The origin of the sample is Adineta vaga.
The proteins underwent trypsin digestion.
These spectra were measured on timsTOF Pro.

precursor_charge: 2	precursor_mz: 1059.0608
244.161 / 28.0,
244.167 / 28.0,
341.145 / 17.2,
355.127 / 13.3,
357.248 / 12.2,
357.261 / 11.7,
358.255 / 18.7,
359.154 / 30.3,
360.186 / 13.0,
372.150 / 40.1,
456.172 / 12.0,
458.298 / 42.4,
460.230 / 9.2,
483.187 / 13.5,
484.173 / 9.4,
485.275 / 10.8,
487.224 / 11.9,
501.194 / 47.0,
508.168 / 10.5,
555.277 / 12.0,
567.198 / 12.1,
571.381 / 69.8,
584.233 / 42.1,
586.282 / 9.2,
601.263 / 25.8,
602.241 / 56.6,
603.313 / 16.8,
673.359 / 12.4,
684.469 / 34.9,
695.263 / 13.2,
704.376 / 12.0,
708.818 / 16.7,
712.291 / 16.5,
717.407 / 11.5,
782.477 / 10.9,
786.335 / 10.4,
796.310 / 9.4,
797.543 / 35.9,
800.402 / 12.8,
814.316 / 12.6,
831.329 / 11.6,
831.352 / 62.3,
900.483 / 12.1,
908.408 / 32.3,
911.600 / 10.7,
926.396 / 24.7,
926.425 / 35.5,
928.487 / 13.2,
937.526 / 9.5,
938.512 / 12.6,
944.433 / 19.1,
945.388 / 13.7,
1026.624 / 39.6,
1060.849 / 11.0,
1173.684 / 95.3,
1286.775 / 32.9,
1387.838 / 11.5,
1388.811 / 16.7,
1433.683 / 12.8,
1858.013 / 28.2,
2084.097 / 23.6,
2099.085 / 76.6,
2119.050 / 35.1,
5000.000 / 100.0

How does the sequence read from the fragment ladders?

The uncharged mass of the precursor at m/z 1059.0608 (2+) is 2116.107 Da.

The y ions, taken from the C-terminus, build up from water plus a proton (19.018):
y2 244.167: +225.149 = tentatively K + P, order unknown
y3 357.248: +113.081 = L/I
y4 458.298: +101.050 = T
y5 571.381: +113.083 = L/I
y6 684.469: +113.088 = L/I
y7 797.543: +113.074 = L/I
y8 911.600: +114.057 = N
y9 1026.624: +115.024 = D
y10 1173.684: +147.060 = F
y11 1286.775: +113.091 = L/I
y12 1387.838: +101.063 = T
From the last y ion to the intact peptide (MH+): 729.28 = an unread stretch

b ions: N-terminus first, starting mass one proton (1.007):
b 372.150: +371.143 = an unread stretch
b 501.194: +129.044 = E
b 602.241: +101.047 = T
b 831.352: +229.111 = tentatively Q + T, order unknown
b 944.433: +113.081 = L/I

Joining the ladders at b 602.241 and y 1387.838: 128.04 = Q

Reading, N- to C-terminus: {371.143}ETQTLFDNLLLTL{225.149} (unresolved stretches are given as masses). L = Leu or Ile.

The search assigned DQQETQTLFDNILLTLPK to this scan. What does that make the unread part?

371.143 Da is DQQ, whose residues add up to 371.144.
225.149 Da is PK, whose residues add up to 225.148.
Its calculated mass is 2116.105 Da, and the precursor gives 2116.107.

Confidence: confident, 99%
Explained peaks: 1173.684 is y10, 571.381 is y5, 831.352 is b7, 602.241 is b5, 501.194 is b4, 458.298 is y4, 584.233 is b5-H2O, 372.150 is b3, 1026.624 is y9, 797.543 is y7, 926.425 is b8-H2O, 684.469 is y6, 1286.775 is y11, 359.154 is QET internal, 244.167 is y2, 944.433 is b8, 341.145 is QET-H2O internal, 712.291 is b6-H2O, 483.187 is b4-H2O, 355.127 is b3-NH3, 1433.683 is b12, 814.316 is b7-NH3, 357.248 is y3, 1387.838 is y12, 911.600 is y8, 937.526 is y16^2+, 484.173 is b4-NH3